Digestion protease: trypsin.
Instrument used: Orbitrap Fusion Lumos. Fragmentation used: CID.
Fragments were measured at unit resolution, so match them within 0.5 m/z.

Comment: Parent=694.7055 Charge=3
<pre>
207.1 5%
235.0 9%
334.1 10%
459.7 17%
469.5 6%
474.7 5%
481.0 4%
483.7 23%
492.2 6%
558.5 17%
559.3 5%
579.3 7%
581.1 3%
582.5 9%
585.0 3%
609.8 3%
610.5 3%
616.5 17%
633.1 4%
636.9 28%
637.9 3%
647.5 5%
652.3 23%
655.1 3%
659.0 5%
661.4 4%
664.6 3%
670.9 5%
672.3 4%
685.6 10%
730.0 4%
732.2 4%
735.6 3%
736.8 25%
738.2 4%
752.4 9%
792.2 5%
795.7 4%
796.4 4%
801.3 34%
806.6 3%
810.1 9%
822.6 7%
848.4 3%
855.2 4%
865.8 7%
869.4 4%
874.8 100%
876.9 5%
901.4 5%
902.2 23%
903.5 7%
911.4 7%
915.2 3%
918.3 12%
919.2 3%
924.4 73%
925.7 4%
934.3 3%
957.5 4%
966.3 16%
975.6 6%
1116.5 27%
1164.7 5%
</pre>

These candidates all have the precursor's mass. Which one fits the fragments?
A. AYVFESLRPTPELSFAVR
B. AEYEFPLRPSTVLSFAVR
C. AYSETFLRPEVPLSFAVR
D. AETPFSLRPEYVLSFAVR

Option A, AYVFESLRPTPELSFAVR.

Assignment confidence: almost certain, 99%
Assigned peaks: 492.2 -> y(4), 579.3 -> y(5), 918.3 -> y(8), 459.7 -> y(8)^2, 1116.5 -> y(10), 558.5 -> y(10)^2, 636.9 -> y(11)^2, 736.8 -> y(13)^2, 801.3 -> y(14)^2, 874.8 -> y(15)^2, 924.4 -> y(16)^2, 235.0 -> b(2), 334.1 -> b(3), 966.3 -> b(8), 483.7 -> b(8)^2, 1164.7 -> b(10), 582.5 -> b(10)^2, 752.4 -> b(13)^2, 869.4 -> b(15)^2, 901.4 -> y(8)-NH3, 207.1 -> a(2), 919.2 -> y(8) M+1